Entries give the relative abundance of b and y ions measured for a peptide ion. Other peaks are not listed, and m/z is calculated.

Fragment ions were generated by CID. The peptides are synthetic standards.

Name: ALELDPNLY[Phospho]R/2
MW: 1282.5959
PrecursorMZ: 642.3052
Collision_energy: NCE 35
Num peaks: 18
185.128 3 b2
314.171 19 b3
371.668 13 y5++
418.149 12 y2
427.255 15 b4
429.181 7 y6++
485.723 3 y7++
531.233 3 y3
542.282 51 b5
550.245 27 y8++
606.787 4 y9++
742.328 100 y5
753.378 2 b7
857.355 60 y6
866.462 5 b8
970.439 31 y7
1099.482 8 y8
1109.491 2 b9

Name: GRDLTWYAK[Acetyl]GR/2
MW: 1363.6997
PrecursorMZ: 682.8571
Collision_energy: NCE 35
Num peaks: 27
214.130 12 b2
232.140 21 y2
272.148 2 b5++
318.677 1 y5++
329.157 40 b3
365.188 2 b6++
402.246 19 y3
442.241 11 b4
462.240 2 y7++
473.283 37 y4
482.238 6 b8++
518.782 2 y8++
543.289 12 b5
567.291 4 b9++
576.296 12 y9++
595.801 8 b10++
636.346 80 y5
654.346 33 y10++
729.368 22 b6
822.426 98 y6
892.431 36 b7
923.473 78 y7
963.468 36 b8
1036.557 100 y8
1133.574 49 b9
1151.584 77 y9
1190.595 34 b10

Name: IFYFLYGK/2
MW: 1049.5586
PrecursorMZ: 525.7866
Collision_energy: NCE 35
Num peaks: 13
204.134 1 y2
261.160 26 b2
367.198 5 y3
395.710 2 y6++
424.223 5 b3
469.245 1 y7++
480.282 5 y4
571.292 2 b4
627.350 12 y5
684.376 3 b5
790.413 100 y6
847.439 2 b6
937.482 8 y7